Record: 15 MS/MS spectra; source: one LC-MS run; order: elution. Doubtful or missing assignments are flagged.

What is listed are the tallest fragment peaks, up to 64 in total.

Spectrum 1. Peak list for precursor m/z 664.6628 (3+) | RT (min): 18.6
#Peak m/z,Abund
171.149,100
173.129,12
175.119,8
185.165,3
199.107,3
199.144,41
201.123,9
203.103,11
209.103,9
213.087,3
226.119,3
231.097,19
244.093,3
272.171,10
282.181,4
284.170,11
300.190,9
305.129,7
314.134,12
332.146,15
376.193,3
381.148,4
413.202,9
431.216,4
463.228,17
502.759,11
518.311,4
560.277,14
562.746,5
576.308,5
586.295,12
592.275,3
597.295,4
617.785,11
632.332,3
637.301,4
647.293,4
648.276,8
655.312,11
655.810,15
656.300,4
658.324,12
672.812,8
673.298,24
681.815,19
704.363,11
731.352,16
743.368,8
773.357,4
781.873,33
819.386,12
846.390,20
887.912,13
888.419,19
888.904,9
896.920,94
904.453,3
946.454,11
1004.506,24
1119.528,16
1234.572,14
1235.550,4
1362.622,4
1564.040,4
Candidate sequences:
1. VVTETVQDN[+0.9840]GKDQLSNSR via the M+1 peak	good, 90%
What each peak is:
ion	m/z
a2	171.149
int. VT-CO	173.129
y1	175.119
b2	199.144
int. VT	201.123
int. TE-CO	203.103
int. TE-H2O	213.087
int. TE	231.097
int. QD	244.093
b3-H2O	282.181
b3	300.190
int. TET-H2O	314.134
int. TET	332.146
y3	376.193
int. VTET	431.216
y4	463.228
y9^2	502.759
y10^2	560.277
y5	576.308
y11^2	617.785
parent-H2O^3	658.324
y12-H2O^2	672.812
y12-NH3^2	673.298
y12^2	681.815
y6	704.363
y13^2	731.352
y14-NH3^2	773.357
y14^2	781.873
y7	819.386
y15^2	846.390
y16-H2O^2	887.912
y16-NH3^2	888.419
y16^2	896.920
y17^2	946.454
y9	1004.506
y10	1119.528
y11	1234.572
y12	1362.622

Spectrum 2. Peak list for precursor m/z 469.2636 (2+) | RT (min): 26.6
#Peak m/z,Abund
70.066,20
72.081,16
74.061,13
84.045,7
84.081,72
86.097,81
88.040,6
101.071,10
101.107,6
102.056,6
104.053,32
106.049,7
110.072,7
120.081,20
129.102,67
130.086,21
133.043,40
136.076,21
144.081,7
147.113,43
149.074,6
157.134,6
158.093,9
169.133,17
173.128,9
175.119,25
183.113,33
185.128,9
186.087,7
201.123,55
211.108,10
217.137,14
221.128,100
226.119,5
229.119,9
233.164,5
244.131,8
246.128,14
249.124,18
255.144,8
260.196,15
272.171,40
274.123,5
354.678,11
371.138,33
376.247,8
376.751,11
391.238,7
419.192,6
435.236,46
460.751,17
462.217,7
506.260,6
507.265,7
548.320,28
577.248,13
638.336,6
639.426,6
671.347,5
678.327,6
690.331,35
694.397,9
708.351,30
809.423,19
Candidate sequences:
1. KN[+0.9840]GFVMLK	fair, 75%
2. anything else	speculative, 25%
What each peak is:
ion	m/z
imm(V)	72.081
imm(K-NH3)	84.081
imm(L/I)	86.097
a1	101.107
imm(M)	104.053
imm(F)	120.081
y1-H2O	129.102
y1-NH3	130.086
y1	147.113
b2-H2O	226.119
b2	244.131
y2	260.196
y3	391.238
int. N[+0.9840]GFV	419.192
parent-NH3^2	460.751
b6	678.327
y6	694.397
y7	809.423

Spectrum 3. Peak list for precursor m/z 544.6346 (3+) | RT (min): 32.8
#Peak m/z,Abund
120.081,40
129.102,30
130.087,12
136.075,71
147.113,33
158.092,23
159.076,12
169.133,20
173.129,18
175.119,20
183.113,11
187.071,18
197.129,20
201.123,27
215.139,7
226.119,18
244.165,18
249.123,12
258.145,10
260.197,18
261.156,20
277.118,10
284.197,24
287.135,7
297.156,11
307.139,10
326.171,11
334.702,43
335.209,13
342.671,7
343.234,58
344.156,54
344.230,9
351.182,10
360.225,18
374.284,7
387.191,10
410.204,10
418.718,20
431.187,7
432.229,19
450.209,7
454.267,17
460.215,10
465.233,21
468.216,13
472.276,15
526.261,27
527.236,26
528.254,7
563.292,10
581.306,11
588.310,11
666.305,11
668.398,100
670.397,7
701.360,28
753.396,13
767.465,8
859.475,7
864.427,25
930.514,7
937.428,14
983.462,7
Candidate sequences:
1. FEKPQAYVPVEPVK via the M+1 peak	firm, 99%
What each peak is:
ion	m/z
imm(F)	120.081
y1-H2O	129.102
y1-NH3	130.087
imm(Y)	136.075
y1	147.113
int. VP-CO	169.133
int. VP	197.129
int. PQ	226.119
a2	249.123
int. EK	258.145
b2	277.118
int. PQA	297.156
int. PVE	326.171
y6^2	334.702
b6-NH3^2	342.671
y3	343.234
b6^2	351.182
y4-H2O	454.267
int. PQAY	460.215
y4	472.276
y6	668.398
b6	701.360
y7	767.465
b7	864.427

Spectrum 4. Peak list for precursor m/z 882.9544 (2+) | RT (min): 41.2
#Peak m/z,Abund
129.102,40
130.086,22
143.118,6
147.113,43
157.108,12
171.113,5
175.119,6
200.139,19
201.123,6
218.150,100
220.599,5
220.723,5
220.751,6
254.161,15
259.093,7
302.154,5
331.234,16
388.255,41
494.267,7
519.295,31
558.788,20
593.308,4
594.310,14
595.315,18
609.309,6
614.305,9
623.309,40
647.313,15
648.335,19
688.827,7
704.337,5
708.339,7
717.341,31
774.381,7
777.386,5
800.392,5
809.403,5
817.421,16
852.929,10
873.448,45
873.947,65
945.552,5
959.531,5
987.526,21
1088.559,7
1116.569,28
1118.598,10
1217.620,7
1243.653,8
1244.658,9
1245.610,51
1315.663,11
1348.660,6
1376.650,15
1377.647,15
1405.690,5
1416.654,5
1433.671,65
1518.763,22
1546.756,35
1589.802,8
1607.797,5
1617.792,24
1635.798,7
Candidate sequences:
1. RPYTEGLGLEEMGIAK via the M+1 peak	firm, 99%
What each peak is:
ion	m/z
y1-H2O	129.102
y1-NH3	130.086
int. GL-CO	143.118
y1	147.113
int. GL	171.113
y2-H2O	200.139
y2-NH3	201.123
y2	218.150
b2	254.161
int. EE	259.093
int. MGI	302.154
y3	331.234
y4	388.255
b9^2	494.267
y5	519.295
b10^2	558.788
b11-H2O^2	614.305
b11^2	623.309
b5	647.313
y6	648.335
b12^2	688.827
b6	704.337
b13-H2O^2	708.339
b13^2	717.341
y7	777.386
b7-NH3	800.392
b15^2	809.403
b7	817.421
parent-H2O^2	873.448
parent-NH3^2	873.947
a9	959.531
b9	987.526
b10	1116.569
a11	1217.620
b11	1245.610
a12	1348.660
b12	1376.650
b12 isotope	1377.647
b13-NH3	1416.654
b13	1433.671
a14	1518.763
b14	1546.756
a15	1589.802
y15	1607.797
b15	1617.792

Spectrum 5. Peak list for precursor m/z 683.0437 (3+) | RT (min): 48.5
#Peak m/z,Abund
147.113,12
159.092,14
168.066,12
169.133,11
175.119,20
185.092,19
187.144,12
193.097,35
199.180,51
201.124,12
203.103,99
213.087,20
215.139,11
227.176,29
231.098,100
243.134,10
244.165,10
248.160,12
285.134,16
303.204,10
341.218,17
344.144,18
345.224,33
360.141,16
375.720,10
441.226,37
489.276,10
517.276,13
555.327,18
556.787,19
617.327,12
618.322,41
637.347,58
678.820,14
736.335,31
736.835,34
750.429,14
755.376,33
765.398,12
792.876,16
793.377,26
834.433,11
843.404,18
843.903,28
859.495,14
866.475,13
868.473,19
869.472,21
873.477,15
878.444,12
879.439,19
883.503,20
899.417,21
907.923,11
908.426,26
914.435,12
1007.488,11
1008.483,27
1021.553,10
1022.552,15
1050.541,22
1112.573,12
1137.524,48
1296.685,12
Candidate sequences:
1. HFGVPVIADGGIQSIGHITK via the M+1 peak	good, 90%
What each peak is:
ion	m/z
y1	147.113
y2	248.160
b2	285.134
b7^2	375.720
b4	441.226
y5	555.327
b6	637.347
b7	750.429
b17-H2O^2	834.433
y8-NH3	866.475
y8	883.503
b11	1050.541
y13	1296.685

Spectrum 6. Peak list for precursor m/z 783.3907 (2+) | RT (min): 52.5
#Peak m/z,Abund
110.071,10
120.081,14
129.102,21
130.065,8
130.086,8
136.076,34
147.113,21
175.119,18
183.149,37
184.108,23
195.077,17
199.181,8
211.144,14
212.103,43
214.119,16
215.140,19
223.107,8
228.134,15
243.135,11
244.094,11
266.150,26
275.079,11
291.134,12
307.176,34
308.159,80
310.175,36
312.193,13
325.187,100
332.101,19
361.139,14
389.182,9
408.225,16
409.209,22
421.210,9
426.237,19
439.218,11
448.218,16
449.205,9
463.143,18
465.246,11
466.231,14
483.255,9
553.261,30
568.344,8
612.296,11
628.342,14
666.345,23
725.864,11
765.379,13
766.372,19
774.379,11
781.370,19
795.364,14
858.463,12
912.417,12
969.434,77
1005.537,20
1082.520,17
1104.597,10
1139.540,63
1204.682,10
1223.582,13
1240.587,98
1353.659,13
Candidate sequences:
1. NPITGLGMDINEYK via the M+1 peak	firm, 99%
What each peak is:
ion	m/z
y1-H2O	129.102
y1-NH3	130.086
imm(Y)	136.076
y1	147.113
int. PI-CO	183.149
a2	184.108
b2-NH3	195.077
int. PI	211.144
b2	212.103
int. IT	215.140
int. IN	228.134
int. NE	244.094
b3-H2O	307.176
b3-NH3	308.159
y2	310.175
int. PIT	312.193
b3	325.187
b4-H2O	408.225
b4-NH3	409.209
y3-H2O	421.210
b4	426.237
y3	439.218
b5-H2O	465.246
b5-NH3	466.231
b5	483.255
y4	553.261
y5	666.345
y13^2	725.864
parent-NH3^2	774.379
y6	781.370
y7	912.417
y8	969.434
y9	1082.520
y10	1139.540
y11	1240.587

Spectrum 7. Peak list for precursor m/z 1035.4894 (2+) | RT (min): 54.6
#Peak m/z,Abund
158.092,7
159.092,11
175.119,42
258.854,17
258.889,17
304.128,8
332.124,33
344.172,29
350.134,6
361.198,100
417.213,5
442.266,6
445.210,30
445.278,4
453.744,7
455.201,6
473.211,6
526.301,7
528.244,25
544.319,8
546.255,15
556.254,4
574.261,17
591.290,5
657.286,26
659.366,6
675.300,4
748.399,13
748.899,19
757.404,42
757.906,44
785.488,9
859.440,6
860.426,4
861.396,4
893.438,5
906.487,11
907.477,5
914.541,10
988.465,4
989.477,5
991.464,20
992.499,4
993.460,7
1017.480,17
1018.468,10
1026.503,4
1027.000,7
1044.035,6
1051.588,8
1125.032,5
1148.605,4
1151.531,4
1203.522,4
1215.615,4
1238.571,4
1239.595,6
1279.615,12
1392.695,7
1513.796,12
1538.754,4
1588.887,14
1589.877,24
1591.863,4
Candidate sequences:
1. WSTSN[+0.9840]TLGTEVSM[+15.9949]VDQGLK	tentative, 60%
2. anything else	tentative, 40%
What each peak is:
ion	m/z
imm(W)	159.092
y4	445.278
y6	659.366
y8	893.438
y9	992.499
y12-CH4SO	1215.615
y12	1279.615
y13	1392.695

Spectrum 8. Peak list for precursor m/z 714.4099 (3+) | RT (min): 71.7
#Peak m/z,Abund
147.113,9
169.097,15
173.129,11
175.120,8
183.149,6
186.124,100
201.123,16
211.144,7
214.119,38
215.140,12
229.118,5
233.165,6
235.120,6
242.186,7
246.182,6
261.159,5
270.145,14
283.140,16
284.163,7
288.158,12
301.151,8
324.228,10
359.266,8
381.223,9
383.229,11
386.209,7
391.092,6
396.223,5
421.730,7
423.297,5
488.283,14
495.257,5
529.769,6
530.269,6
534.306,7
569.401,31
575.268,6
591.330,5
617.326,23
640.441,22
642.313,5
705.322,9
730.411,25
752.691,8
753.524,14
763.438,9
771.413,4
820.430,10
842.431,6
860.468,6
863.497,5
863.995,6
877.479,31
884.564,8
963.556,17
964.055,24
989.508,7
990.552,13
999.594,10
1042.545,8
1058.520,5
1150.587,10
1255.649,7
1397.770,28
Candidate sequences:
1. NVSISIKPDSVDMLAPILVK via the M+2 peak	firm, 99%
What each peak is:
ion	m/z
y1	147.113
int. AP	169.097
int. SI-CO	173.129
int. PI-CO	183.149
a2	186.124
int. SI	201.123
int. PI	211.144
b2	214.119
int. IK	242.186
y2	246.182
int. SIS-H2O	270.145
b3-H2O	283.140
int. SIS	288.158
b3	301.151
int. PIL	324.228
y3	359.266
b4-H2O	396.223
int. PILV	423.297
y5	569.401
y6	640.441
y7	753.524
y14^2	763.438
y16^2	863.497
y16^2 isotope	863.995
y8	884.564
y18^2	963.556
y18^2 isotope	964.055
y9	999.594
b12	1255.649
y13	1397.770

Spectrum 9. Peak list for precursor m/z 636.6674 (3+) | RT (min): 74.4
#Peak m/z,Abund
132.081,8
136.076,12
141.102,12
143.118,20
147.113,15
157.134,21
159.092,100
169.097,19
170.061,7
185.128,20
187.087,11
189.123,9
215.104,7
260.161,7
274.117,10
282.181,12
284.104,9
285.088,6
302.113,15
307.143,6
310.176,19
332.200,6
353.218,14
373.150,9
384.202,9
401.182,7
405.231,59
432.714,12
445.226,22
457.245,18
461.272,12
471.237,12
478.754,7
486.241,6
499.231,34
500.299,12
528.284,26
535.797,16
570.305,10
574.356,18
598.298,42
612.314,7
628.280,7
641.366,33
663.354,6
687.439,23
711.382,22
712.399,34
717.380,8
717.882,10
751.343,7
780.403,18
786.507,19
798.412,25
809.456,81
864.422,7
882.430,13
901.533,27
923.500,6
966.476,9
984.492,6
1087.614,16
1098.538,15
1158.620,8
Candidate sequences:
1. VDFHVLSWNPAIAFYK via the M+1 peak	firm, 99%
What each peak is:
ion	m/z
imm(Y)	136.076
int. PA-CO	141.102
y1	147.113
int. AI-CO	157.134
imm(W)	159.092
int. PA	169.097
int. AI	185.128
b2	215.104
int. SW	274.117
int. PAI	282.181
y2	310.176
int. IAF	332.200
int. PAIA	353.218
int. FHV	384.202
y7^2	405.231
y3	457.245
a4	471.237
b4	499.231
y4	528.284
a5	570.305
b5	598.298
y5	641.366
int. PAIAFY	663.354
b6	711.382
y6	712.399
b7-H2O	780.403
b7	798.412
y7	809.456
y8	923.500
b8-H2O	966.476
b8	984.492
b9	1098.538

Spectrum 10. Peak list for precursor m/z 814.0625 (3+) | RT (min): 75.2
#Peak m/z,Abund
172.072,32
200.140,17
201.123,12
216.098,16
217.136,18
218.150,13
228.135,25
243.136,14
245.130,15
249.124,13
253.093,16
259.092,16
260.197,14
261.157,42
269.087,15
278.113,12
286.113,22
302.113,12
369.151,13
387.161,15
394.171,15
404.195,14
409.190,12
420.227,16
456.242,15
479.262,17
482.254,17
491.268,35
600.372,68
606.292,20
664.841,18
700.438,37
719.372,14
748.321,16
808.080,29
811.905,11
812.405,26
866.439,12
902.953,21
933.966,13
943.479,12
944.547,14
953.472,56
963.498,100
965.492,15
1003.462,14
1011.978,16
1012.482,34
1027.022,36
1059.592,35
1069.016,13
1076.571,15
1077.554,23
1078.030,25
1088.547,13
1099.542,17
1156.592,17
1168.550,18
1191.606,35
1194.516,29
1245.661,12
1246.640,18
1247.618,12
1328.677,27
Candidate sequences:
1. NGNTFTYEALHDLPFLDAC[+57.0215]LK via the M+1 peak	firm, 99%
What each peak is:
ion	m/z
b2	172.072
int. NT	216.098
int. PF-CO	217.136
int. PF	245.130
int. TF	249.124
int. HD	253.093
y2	260.197
b3-NH3	269.087
b3	286.113
b4-H2O	369.151
b4	387.161
y3	420.227
int. LHDL	479.262
y8^2	482.254
y4	491.268
y5	606.292
y11^2	664.841
y6	719.372
y14-H2O^2	812.405
y7	866.439
y15^2	902.953
y16^2	953.472
y8	963.498
y17^2	1027.022
y18-NH3^2	1069.016
y9	1076.571
y10	1191.606
y11	1328.677

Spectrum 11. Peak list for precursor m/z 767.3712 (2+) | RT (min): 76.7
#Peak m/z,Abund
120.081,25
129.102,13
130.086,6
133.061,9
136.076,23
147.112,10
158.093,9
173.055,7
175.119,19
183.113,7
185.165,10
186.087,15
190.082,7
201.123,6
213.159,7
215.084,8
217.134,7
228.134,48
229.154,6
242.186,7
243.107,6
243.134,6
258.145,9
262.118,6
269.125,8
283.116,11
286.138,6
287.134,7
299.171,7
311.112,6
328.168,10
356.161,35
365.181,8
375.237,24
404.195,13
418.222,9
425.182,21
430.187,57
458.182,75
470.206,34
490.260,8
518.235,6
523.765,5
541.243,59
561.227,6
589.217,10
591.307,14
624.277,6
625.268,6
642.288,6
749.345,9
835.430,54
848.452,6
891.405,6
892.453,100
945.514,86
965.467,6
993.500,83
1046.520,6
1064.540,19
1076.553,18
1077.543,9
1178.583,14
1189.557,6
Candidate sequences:
1. C[+39.9949]VINATGPFTDSIR	fair, 70%
2. anything else	speculative, 30%
What each peak is:
ion	m/z
imm(F)	120.081
y1-NH3	158.093
y1	175.119
int. SI-H2O	183.113
int. VI-CO	185.165
int. NA	186.087
int. SI	201.123
int. VI	213.159
a2	215.084
int. IN	228.134
int. NAT-H2O	269.125
int. NAT	287.134
int. INA	299.171
a3	328.168
b3	356.161
y3	375.237
y7^2	418.222
b4	470.206
y4	490.260
y10-H2O^2	523.765
b5	541.243
y5	591.307
b6-H2O	624.277
b6-NH3	625.268
b6	642.288
y7	835.430
y8	892.453
y9	993.500
y10-H2O	1046.520
y10	1064.540
y11	1178.583

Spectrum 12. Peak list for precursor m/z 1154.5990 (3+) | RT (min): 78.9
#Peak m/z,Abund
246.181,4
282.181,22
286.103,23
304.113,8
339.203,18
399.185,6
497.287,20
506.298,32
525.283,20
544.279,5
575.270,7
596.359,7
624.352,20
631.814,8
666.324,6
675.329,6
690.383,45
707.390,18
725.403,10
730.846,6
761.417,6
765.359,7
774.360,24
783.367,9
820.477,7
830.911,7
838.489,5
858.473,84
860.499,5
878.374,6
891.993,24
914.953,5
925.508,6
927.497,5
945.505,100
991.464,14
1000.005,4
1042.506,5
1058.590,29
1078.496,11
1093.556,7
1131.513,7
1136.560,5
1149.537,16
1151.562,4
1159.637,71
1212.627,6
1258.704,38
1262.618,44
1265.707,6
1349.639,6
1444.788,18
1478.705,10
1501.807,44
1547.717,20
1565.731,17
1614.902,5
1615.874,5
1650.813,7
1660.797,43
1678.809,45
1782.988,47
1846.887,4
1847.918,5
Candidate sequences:
1. TSQYFNHLSAISESIPALGWVTISPAPSPYVK via the M+1 peak	firm, 99%
What each peak is:
ion	m/z
y2	246.181
int. IPA	282.181
int. SES-H2O	286.103
int. SES	304.113
int. PALG	339.203
y4	506.298
int. PALGW	525.283
int. PSPYV	544.279
b10^2	575.270
int. PALGWV	624.352
b11^2	631.814
b12-H2O^2	666.324
b12^2	675.329
y6	690.383
b13-H2O^2	730.846
y7	761.417
b14-H2O^2	774.360
b14^2	783.367
b15-H2O^2	830.911
y8	858.473
b7	878.374
y17^2	891.993
b17-H2O^2	914.953
y9-H2O	927.497
y9	945.505
b8	991.464
b19-H2O^2	1000.005
y10	1058.590
b9	1078.496
b10-H2O	1131.513
b10	1149.537
y11	1159.637
y12	1258.704
b11	1262.618
b12	1349.639
y13	1444.788
b13	1478.705
y14	1501.807
b14-H2O	1547.717
b14	1565.731
y15	1614.902
a15	1650.813
b15-H2O	1660.797
b15	1678.809
y17	1782.988
b17	1846.887

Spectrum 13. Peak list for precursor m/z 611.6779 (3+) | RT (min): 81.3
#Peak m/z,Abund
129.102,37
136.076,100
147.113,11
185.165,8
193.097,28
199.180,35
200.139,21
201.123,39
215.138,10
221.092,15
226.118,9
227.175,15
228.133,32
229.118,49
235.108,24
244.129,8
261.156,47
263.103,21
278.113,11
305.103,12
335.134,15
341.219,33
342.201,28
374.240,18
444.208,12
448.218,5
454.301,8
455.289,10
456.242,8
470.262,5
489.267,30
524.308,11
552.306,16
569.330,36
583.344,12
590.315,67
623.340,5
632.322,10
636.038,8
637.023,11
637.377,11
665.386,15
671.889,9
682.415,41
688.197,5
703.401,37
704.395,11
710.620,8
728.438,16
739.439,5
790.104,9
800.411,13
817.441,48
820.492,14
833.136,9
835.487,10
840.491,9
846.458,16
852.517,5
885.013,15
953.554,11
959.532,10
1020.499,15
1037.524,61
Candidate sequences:
1. VELLNLLGYNLTDINK via the M+1 peak	firm, 99%
What each peak is:
ion	m/z
y1-H2O	129.102
imm(Y)	136.076
y1	147.113
int. GY-CO	193.097
int. LL-CO	199.180
int. LN-CO	200.139
a2	201.123
int. LT	215.138
int. GY	221.092
int. LL	227.175
int. LN	228.133
b2	229.118
y2-NH3	244.129
y2	261.156
int. YN	278.113
int. GYN	335.134
int. LLN	341.219
b3	342.201
y3	374.240
int. NLTD	444.208
int. LGYN	448.218
int. LLNL	454.301
b4	455.289
int. ELLN	470.262
y4	489.267
b5-NH3	552.306
b5	569.330
y5	590.315
y11-H2O^2	623.340
b6-NH3	665.386
b6	682.415
y6	703.401
y7-NH3	800.411
y7	817.441
b8-NH3	835.487
b8	852.517
y9-NH3	1020.499
y9	1037.524

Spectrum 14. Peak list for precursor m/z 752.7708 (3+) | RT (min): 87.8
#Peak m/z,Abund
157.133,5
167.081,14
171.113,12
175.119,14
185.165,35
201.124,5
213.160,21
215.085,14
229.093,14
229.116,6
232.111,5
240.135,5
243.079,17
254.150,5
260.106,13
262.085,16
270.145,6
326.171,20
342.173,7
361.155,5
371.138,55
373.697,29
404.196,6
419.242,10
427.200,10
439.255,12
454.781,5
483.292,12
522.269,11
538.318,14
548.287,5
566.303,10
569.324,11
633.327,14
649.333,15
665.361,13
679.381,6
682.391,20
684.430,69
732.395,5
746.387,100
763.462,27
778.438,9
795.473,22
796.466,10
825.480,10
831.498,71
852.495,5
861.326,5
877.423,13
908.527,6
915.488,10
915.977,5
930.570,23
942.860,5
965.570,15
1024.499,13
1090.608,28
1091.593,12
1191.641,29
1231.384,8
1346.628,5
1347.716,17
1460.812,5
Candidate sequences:
1. IVNGGIAGIIGVTC[+57.0215]VFPLDLVK via the M+1 peak	good, 90%
What each peak is:
ion	m/z
a2	185.165
b2	213.160
int. NGG	229.093
int. PLD	326.171
int. VTC[+57.0215]	361.155
int. PLDL	439.255
b8-NH3	665.361
b8	682.391
y6	684.430
b9-NH3	778.438
b9	795.473
y7	831.498
y8	930.570
b11	965.570
y9	1090.608
y10	1191.641
y12	1347.716
y13	1460.812

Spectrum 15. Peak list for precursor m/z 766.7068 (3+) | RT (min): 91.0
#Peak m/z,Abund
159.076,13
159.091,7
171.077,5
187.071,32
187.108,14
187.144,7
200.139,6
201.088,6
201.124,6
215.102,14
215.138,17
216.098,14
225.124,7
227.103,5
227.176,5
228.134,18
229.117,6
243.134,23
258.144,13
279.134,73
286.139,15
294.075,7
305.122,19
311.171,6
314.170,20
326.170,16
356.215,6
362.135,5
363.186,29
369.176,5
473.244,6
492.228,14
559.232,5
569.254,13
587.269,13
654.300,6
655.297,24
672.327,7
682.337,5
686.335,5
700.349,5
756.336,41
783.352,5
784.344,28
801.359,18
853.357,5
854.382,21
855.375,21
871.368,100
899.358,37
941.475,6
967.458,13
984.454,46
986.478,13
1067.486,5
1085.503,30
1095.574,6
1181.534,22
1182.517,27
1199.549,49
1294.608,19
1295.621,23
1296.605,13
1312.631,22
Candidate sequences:
1. ADVDGTLEAILNTLDTYESEK via the M+1 peak	firm, 99%
What each peak is:
ion	m/z
a2	159.076
b2	187.071
int. DV-CO	187.108
int. TL-CO	187.144
int. LN-CO	200.139
int. EA	201.088
int. LD-CO	201.124
int. DV	215.102
int. TL	215.138
int. NT	216.098
int. LE-H2O	225.124
int. IL	227.176
int. LN	228.134
int. LD	229.117
int. LE	243.134
a3	258.144
b3	286.139
int. LEA	314.170
y3	363.186
y4	492.228
b6	559.232
b7-H2O	654.300
y5	655.297
b7	672.327
y6	756.336
b8-H2O	783.352
b8	801.359
y7-H2O	853.357
b9-H2O	854.382
y7	871.368
b10-H2O	967.458
y8	984.454
y9-H2O	1067.486
y9	1085.503
y10-H2O	1181.534
y10-NH3	1182.517
y10	1199.549
y11-H2O	1294.608
y11-NH3	1295.621
y11	1312.631

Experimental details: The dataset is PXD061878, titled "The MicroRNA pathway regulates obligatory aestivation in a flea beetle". Derived from Psylliodes chrysocephalus. Recorded for this sample: material: whole body, adult females (pool of 4). Protease for the digest: trypsin. Instrument = Q Exactive; fragmentation = HCD.